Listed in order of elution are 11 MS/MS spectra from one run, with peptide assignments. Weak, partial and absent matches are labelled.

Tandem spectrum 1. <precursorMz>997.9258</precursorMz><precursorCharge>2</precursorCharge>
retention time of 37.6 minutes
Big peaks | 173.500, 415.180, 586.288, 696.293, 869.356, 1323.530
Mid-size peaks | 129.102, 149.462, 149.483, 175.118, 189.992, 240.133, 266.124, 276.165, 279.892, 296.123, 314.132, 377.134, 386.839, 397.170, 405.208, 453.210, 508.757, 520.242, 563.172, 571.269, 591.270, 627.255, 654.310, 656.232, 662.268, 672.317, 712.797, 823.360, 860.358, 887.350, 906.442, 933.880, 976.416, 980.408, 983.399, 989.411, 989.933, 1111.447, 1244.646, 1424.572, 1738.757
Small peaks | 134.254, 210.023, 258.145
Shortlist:
- KEPSETPDQC(+57.02)MTADETR (confidence 99%)
Mods: carbamidomethylation on C10; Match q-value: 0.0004; Species: Mus musculus
Annotation: y1 175.118, y2 276.165, y3 405.208, y4 520.242, y5 591.270, y7 823.360, y8 983.399, y9 1111.447, y11 1323.530, y11++ 662.268, y12 1424.572, y12++ 712.797, y15++ 869.356, y16++ 933.880, b2 258.145, b5 571.269, b6 672.317, b15++ 860.358, b2-H2O 240.133, b6-H2O 654.310, precursor-NH3++ 989.411, int. EPS-H2O 296.123, int. EPS 314.132, int. PSET 415.180

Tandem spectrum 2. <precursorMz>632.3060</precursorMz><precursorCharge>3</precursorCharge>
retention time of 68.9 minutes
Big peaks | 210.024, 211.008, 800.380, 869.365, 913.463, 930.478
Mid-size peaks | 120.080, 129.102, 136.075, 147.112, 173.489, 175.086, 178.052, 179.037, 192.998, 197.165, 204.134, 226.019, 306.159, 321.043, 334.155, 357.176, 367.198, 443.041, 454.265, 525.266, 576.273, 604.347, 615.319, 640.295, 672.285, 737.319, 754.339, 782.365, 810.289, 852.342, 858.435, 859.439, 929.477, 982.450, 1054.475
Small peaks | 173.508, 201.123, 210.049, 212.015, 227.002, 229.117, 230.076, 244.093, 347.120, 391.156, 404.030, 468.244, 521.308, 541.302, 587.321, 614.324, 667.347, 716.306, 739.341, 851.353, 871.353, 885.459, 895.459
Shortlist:
- KPEVSGSDILDNN(+0.98)GTYGK (confidence 99%)
Mods: deamidation on N13; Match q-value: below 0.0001; Species: Mus musculus
Annotation: y1 147.112, y2 204.134, y3 367.198, y4 468.244, y5 525.266, y6 640.295, y7 754.339, y8 869.365, y9 982.450, b4 454.265, b5 541.302, b8 800.380, b9 913.463, y1-H2O 129.102, y7-NH3 737.319, y8-H2O 851.353, y8-NH3 852.342, b7-H2O 667.347, b8-H2O 782.365, b9-H2O 895.459, int. SGSD 347.120, Y immonium 136.075

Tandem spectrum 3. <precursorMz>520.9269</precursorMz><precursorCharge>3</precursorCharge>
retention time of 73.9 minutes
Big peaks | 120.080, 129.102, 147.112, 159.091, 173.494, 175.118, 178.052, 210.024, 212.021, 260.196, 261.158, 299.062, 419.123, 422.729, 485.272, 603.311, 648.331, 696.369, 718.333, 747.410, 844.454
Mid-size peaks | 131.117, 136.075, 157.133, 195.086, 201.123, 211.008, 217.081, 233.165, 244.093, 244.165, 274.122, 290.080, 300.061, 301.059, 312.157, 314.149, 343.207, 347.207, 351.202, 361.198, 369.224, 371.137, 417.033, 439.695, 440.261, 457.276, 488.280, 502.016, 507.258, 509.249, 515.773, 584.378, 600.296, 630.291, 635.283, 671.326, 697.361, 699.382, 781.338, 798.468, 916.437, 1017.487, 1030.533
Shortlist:
- KGEGLPNFDN(+0.98)NNIK (confidence 90%)
Mods: deamidation on N10; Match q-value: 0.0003; Species: Mus musculus
Annotation: y1 147.112, y2 260.196, y4 488.280, y5 603.311, y6 718.333, b5 485.272, b7 696.369, y1-H2O 129.102, a5 457.276, int. GEG 244.093, F immonium 120.080

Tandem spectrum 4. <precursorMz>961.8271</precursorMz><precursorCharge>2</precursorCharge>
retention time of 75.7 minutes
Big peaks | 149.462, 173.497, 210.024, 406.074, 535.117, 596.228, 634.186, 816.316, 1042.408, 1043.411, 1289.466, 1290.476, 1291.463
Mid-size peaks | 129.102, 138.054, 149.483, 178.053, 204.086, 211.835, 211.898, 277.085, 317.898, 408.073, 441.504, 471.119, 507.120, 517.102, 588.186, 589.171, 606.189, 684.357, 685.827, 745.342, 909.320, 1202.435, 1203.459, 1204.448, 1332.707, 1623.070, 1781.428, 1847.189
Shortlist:
- C(+39.99)DM(+15.99)EVSC(+57.02)PEGYTC(+57.02)C(+57.02)R (confidence 75%)
Annotation: y4 596.228, y6 816.316, y8 1042.408, y9 1202.435, y10 1289.466, b3 406.074, b4 535.117, b5 634.186, b4-CH4SO 471.119, b4-H2O 517.102, a4 507.120, a5 606.189, int. M(+15.99)E 277.085, y8 isotope 1043.411

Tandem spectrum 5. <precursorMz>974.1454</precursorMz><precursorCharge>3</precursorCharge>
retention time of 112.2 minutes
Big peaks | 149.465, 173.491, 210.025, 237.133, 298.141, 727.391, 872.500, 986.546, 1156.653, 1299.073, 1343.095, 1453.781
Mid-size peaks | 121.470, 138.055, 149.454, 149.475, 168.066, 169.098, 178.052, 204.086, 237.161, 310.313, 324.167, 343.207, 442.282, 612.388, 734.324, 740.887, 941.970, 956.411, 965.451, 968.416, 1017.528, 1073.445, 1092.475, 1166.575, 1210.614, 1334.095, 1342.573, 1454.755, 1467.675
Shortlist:
- AGGSNGGSGN(+0.98)KPQGPEAPAEGLNPYGLVAPR (confidence 40%)
- AGGSN(+0.98)GGSGNKPQGPEAPAEGLNPYGLVAPR (confidence 25%)
- AGGSNGGSGNKPQ(+0.98)GPEAPAEGLNPYGLVAPR (confidence 20%)
Species: Mus musculus
Annotation (top candidate): y3 343.207, y4 442.282, y6 612.388, y8 872.500, y9 986.546, y11 1156.653, y14 1453.781, y14++ 727.391, y24++ 1210.614, b17++ 734.324, b12-NH3 968.416, int. PEA 298.141

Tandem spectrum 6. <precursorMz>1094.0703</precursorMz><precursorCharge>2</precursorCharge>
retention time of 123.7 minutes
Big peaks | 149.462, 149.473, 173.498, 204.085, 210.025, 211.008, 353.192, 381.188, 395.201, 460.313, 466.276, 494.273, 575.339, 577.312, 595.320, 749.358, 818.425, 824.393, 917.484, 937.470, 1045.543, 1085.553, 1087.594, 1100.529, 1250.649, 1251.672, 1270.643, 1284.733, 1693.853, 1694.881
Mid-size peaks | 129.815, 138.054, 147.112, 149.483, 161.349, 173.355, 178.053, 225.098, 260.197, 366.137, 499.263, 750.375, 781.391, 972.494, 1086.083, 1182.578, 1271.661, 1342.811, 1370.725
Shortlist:
- VGSHITGGDIYGIVNEN(+0.98)SLIK (confidence 98%)
Mods: deamidation on N17; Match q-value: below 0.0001; Species: Mus musculus
Annotation: y1 147.112, y2 260.197, y4 460.313, y5 575.339, y7 818.425, y8 917.484, y10 1087.594, y11 1250.649, y16 1693.853, y18++ 972.494, b4 381.188, b5 494.273, b6 595.320, b9 824.393, b10 937.470, b11 1100.529, b13 1270.643, b6-H2O 577.312, a4 353.192, a5 466.276, precursor-NH3++ 1085.553, int. SH 225.098, int. GSHI 395.201

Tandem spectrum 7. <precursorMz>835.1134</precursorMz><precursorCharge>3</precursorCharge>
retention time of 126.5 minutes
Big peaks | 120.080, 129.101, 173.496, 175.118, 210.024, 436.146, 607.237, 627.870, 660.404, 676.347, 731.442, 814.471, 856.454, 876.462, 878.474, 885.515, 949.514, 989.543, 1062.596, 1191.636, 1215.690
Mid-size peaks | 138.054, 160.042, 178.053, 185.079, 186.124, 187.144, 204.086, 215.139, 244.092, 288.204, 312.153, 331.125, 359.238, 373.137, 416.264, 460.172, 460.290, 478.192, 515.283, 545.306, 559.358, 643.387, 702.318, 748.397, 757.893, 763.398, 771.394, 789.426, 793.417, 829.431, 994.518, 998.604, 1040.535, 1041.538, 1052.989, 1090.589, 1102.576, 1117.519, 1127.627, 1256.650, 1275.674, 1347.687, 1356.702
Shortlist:
- TAKDVVEKGEVAGQTLSLMEQLR isolated at M+1 (confidence 99%)
Mods: none; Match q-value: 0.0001; Species: Mus musculus
Annotation: y1 175.118, y2 288.204, y3 416.264, y4 545.306, y5 676.347, y6 789.426, y7 876.462, y8 989.543, y9 1090.589, y11 1275.674, y18++ 994.518, b5 515.283, b10-NH3 1040.535, b15-H2O++ 748.397, b10-NH3 isotope 1041.538

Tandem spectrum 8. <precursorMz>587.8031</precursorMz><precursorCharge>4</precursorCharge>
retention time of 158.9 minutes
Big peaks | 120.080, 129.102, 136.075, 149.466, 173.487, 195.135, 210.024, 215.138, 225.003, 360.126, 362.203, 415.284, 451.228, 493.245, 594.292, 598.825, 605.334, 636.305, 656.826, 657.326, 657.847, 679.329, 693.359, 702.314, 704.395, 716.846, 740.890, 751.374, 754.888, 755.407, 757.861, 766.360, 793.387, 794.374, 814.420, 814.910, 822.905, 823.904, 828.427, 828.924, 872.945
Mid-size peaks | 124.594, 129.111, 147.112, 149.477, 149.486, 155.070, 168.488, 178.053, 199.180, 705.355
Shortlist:
- VKDVYVITDQIPVFVTMSQK, carrying a calcium ion in place of two protons (+37.947 Da) at an undetermined site (confidence 90%)
Species: Mus musculus
Annotation: y1 147.112, y3 362.203, y4 493.245, y5 594.292, y6 693.359, y13++ 766.360, y14++ 822.905, b5 605.334, b6 704.395, b11++ 656.826, b12++ 705.355, b13++ 754.888, b14++ 828.427, y1-H2O 129.102, F immonium 120.080, Y immonium 136.075, b11++ isotope 657.326, b14++ isotope 828.924

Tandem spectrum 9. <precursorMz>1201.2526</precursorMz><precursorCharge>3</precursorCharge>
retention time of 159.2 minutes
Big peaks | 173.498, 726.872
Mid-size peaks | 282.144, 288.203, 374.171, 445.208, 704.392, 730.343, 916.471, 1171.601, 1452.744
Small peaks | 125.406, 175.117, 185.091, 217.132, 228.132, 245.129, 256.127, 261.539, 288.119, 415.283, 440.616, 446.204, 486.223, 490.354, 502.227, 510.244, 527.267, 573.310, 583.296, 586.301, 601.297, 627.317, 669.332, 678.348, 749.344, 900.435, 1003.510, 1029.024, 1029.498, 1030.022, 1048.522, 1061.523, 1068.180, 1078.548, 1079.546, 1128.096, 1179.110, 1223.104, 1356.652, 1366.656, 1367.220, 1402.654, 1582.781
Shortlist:
- QVMSVVQDEESGLP(+15.99)FEAGVEPPSPASPDSVTELR isolated at M+2 (confidence 90%)
Mods: oxidation on P14; Species: Mus musculus
Annotation: y1 175.117, y2 288.203, y6 704.392, y8 916.471, y9 1003.510, y11 1171.601, y11++ 586.301, y13++ 678.348, y14 1452.744, y14++ 726.872, b2 228.132, b4 446.204, b13 1402.654, y13-H2O++ 669.332, b5-H2O 527.267, b6-NH3 627.317, int. PS 185.091, int. SPA 256.127, int. PPS 282.144

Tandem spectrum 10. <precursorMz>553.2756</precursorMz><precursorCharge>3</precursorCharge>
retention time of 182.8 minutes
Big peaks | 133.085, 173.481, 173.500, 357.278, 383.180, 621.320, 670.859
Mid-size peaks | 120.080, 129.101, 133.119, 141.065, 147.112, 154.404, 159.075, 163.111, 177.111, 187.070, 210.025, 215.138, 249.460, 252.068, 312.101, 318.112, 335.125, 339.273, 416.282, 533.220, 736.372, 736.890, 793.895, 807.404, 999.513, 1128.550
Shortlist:
- ADMVIEAVFEDLGVK + a sodium ion in place of a proton (+21.982 Da) (site open) (confidence 90%)
Species: Mus musculus
Annotation: y1 147.112, y4 416.282, y9 999.513, y10 1128.550, y11++ 621.320, y12++ 670.859, y13++ 736.372, y14++ 793.895, b2 187.070, b3 318.112, y1-H2O 129.101, a2 159.075, F immonium 120.080

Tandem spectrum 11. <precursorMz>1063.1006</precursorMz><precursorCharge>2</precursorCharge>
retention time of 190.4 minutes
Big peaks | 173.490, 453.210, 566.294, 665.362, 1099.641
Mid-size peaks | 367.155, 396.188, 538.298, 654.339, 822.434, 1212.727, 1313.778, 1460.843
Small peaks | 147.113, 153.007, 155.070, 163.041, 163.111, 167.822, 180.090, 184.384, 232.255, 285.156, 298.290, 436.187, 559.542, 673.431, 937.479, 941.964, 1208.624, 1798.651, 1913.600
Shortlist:
- LNGQ(-17.03)GLVFTLPLTDQVSVIK (confidence 65%)
- LN(-17.03)GQGLVFTLPLTDQVSVIK (confidence 5%)
Annotation (top candidate): y1 147.113, y6 673.431, y10 1099.641, y11 1212.727, y12 1313.778, y13 1460.843, b3 285.156, b4 396.188, b5 453.210, b6 566.294, b7 665.362, b5-NH3 436.187, a6 538.298

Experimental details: The biological source of the sample is Mus musculus. Protease for the digest: trypsin. Acquisition details: instrument Orbitrap Fusion Lumos, fragmentation HCD.